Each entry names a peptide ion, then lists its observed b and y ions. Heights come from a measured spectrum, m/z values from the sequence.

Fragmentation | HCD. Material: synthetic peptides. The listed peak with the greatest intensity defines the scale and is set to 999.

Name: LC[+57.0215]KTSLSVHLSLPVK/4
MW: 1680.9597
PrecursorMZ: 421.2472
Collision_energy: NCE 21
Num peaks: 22
147.113 80 y1
274.122 30 b2
328.721 50 y6^2
342.852 60 b9^3
343.234 70 y3
352.194 20 b6^2
380.546 40 b10^3
397.250 70 y7^2
409.557 40 b11^3
446.784 30 y8^2
456.318 20 y4
470.289 80 y13^3
490.300 220 y9^2
513.774 130 b9^2
523.632 999 y14^3
543.350 130 y5
546.842 70 y10^2
613.832 60 b11^2
640.882 40 y12^2
656.434 70 y6
670.374 170 b12^2
793.493 10 y7

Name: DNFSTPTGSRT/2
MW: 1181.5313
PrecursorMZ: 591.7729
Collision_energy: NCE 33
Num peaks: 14
120.066 50 y1
230.077 639 b2
276.167 20 y2
309.664 60 y6^2
360.188 30 y7^2
363.199 20 y3
377.146 140 b3
420.220 70 y4
464.178 30 b4
521.268 60 y5
618.321 999 y6
719.368 260 y7
806.400 509 y8
953.469 120 y9

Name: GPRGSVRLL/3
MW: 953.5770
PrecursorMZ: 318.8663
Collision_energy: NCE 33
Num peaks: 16
132.102 200 y1
155.081 50 b2
156.095 80 b3^2
245.186 100 y2
311.183 140 b3
355.706 769 b7^2
368.204 70 b4
400.759 539 y7^2
401.287 999 y3
412.248 10 b8^2
449.285 490 y8^2
455.236 200 b5
500.355 410 y4
554.305 180 b6
587.388 120 y5
644.409 240 y6

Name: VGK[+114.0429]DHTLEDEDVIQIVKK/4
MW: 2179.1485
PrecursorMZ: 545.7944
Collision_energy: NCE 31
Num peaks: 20
147.113 370 y1
157.097 70 b2
275.208 200 y2
326.164 150 b5^2
364.755 80 y6^2
374.276 170 y3
414.289 100 y7^2
487.360 170 y4
555.265 170 b9^2
593.838 80 y10^2
615.419 599 y5
619.786 140 b10^2
675.360 290 y16^3
677.299 999 b11^2
694.367 430 y17^3
726.834 330 b12^2
728.503 380 y6
765.425 270 y13^2
942.598 80 y8
994.495 120 b8

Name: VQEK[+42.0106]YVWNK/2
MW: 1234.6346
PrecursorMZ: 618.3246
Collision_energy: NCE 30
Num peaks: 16
147.113 490 y1
228.134 909 b2
261.156 500 y2
357.177 170 b3
447.235 809 y3
488.250 60 b7^2
527.282 50 b4
546.303 360 y4
568.790 70 y8^2
690.346 50 b5
709.367 569 y5
789.414 50 b6
879.472 340 y6
1008.515 999 y7
1089.536 60 b8
1136.573 50 y8

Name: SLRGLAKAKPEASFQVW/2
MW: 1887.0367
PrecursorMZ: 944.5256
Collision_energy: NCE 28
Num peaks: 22
205.097 30 y1
304.166 30 y2
357.224 30 b3
432.224 20 y3
527.330 20 b5
576.348 10 b11^2
598.367 30 b6
611.867 50 b12^2
655.383 30 b13^2
726.462 60 b7
728.917 120 b14^2
792.946 589 b15^2
797.499 60 b8
842.481 999 b16^2
925.594 320 b9
963.457 130 y8
1091.552 30 y9
1151.690 30 b11
1162.589 20 y10
1222.727 30 b12
1309.759 10 b13
1456.827 20 b14

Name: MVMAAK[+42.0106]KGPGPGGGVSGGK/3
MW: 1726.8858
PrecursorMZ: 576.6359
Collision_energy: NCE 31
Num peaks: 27
147.113 70 y1
204.134 10 y2
231.116 509 b2
261.156 60 y3
348.188 120 y4
358.190 90 y9^2
362.157 80 b3
433.194 30 b4
435.227 30 y11^2
447.256 10 y5
463.738 20 y12^2
504.278 10 y6
527.786 260 y13^2
561.299 50 y7
612.838 310 y14^2
618.321 60 y8
648.357 579 y15^2
674.336 10 b6
683.875 779 y16^2
715.373 150 y9
749.396 999 y17^2
772.395 90 y10
798.930 150 y18^2
869.448 240 y11
926.469 579 y12
1054.564 230 y13
1295.707 10 y15

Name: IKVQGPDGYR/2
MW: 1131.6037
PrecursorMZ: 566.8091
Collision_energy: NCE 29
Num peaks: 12
175.119 60 y1
242.186 300 b2
341.255 160 b3
395.204 200 y3
446.220 10 y8^2
469.313 20 b4
510.267 460 y9^2
607.283 110 y5
664.305 460 y6
738.414 50 b7
792.363 559 y7
891.432 999 y8